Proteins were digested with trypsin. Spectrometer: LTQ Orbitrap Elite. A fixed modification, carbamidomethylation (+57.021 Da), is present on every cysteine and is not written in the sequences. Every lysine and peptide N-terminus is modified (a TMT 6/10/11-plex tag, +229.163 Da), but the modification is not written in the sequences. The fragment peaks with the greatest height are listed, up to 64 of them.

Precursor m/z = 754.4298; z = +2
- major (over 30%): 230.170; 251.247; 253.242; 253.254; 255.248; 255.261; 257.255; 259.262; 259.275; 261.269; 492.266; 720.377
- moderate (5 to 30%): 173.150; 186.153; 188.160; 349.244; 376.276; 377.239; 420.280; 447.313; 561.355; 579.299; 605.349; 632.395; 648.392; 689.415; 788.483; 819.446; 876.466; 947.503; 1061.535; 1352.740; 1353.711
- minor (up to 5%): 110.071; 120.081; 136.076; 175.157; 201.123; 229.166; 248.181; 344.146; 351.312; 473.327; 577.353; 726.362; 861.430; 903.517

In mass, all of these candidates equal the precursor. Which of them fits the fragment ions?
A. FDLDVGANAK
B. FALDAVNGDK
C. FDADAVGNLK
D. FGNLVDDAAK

A - FDLDVGANAK. Matched ions (b and y): 14 for A, 4 for B, 3 for C and 4 for D.

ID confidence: 99%
Peak assignments: 120.08 Imm-F; 230.17 tag ion; 344.15 int. DLD; 349.24 a1; 376.28 y1; 377.24 b1; 447.31 y2; 492.27 b2; 561.36 y3; 577.35 a3; 605.35 b3; 632.40 y4; 689.42 y5; 720.38 b4; 788.48 y6; 819.45 b5; 876.47 b6; 903.52 y7; 947.50 b7